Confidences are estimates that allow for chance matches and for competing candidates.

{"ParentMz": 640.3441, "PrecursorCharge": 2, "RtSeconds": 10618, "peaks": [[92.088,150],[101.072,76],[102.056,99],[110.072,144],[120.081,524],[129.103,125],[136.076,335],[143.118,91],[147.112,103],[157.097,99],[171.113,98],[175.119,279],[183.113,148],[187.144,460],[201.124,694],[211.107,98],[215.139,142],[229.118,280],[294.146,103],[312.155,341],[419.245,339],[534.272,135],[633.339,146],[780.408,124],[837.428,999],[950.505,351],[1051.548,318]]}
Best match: EVTLGFVDLMR
Est. probability: 90%
Modifications: none | Formula: C57H94N14O17S | Cleavages seen: 8 of 10 | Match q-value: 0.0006 | Order not fixed by the main ion series: E1-V2, L9-M10
Peak labels: 175.119: y1, 419.245: y3, 534.272: y4, 633.339: y5, 780.408: y6, 837.428: y7, 950.505: y8, 229.118: b2, 211.107: b2-H2O, 312.155: b3-H2O, 102.056: a1, 201.124: a2, 143.118: int LG-CO, 171.113: int LG, 187.144: int TL-CO, 215.139: int TL, 120.081: imm(F)

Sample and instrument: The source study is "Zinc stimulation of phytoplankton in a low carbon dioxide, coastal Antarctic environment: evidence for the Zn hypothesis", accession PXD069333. Experimental condition: organism: marine phytoplankton community (marine metagenome); material: seawater particulate biomass on GFF filter; setting: coastal Antarctic surface ocean, shipboard incubation; treatment: iron. Digestion enzyme: trypsin. Measurements were performed with Orbitrap Fusion as the instrument.